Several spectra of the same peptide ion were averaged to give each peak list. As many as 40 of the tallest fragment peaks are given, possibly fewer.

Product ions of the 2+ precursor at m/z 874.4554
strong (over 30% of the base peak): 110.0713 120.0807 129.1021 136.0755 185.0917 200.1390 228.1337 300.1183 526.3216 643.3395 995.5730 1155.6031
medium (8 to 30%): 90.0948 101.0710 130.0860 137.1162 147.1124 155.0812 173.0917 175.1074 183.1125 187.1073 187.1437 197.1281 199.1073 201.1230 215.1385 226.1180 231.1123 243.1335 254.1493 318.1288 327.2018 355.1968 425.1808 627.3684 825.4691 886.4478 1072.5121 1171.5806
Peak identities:
m/z 526.3216: y4
m/z 825.4691: y7
m/z 995.5730: y9
m/z 1155.6031: y10
m/z 228.1337: b2
m/z 327.2018: b3
m/z 200.1390: a2
m/z 110.0713: imm(H)
Proposed peptide: NLVEHC[Carbamidomethyl]GIALDEVLR[Label:13C(6)15N(4)]
Confidence in the match: 90%
Modifications: carbamidomethylation on C6 and a heavy SILAC label on R15
Elemental formula: C68[13C]6H124N18[15N]4O24S
Calculated monoisotopic mass: 1746.8962 Da
Backbone bonds with an ion: 6 of 14
Source protein: N-acetylglucosamine-6-phosphate deacetylase (nagA, P0AF18)
Order taken from the database: N1-L2, E4-H5, G7-I8, A9-D11, E12-R15

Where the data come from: The analysed material came from Escherichia coli. Acquired with HCD fragmentation.